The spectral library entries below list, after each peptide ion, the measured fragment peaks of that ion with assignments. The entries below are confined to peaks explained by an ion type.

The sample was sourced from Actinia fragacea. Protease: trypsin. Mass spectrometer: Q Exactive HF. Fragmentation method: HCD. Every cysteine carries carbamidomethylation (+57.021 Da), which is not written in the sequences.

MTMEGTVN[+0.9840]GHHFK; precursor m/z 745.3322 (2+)
104.05 69 Imm-M
110.07 11 Imm-H
129.10 45 y1-H2O
147.11 18 y1
205.10 69 a2
215.09 67 b2-H2O
233.10 96 b2
261.09 29 int(ME)
285.14 10 int(HF)
294.18 28 y2
346.13 43 b3-H2O
362.14 12 int(TME)
364.14 12 b3
431.24 36 y3
447.17 12 int(N[+0.9840]GHH)
554.76 13 y10-H2O^2
568.30 10 y4
620.28 10 y11-H2O^2
625.32 47 y5
629.29 13 y11^2
740.35 100 y6
839.42 37 y7
940.46 26 y8
979.47 23 y9-H2O
997.48 87 y9
1108.52 28 y10-H2O
1126.53 49 y10
1257.57 31 y11
Estimated probability: 0.99

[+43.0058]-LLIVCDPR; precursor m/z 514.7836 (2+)
129.10 31 a1
157.10 37 b1
175.12 10 y1
270.18 25 b2
272.17 100 y2
547.23 11 y4
646.30 21 y5
759.38 15 y6
872.46 8 y7
Estimated probability: 0.90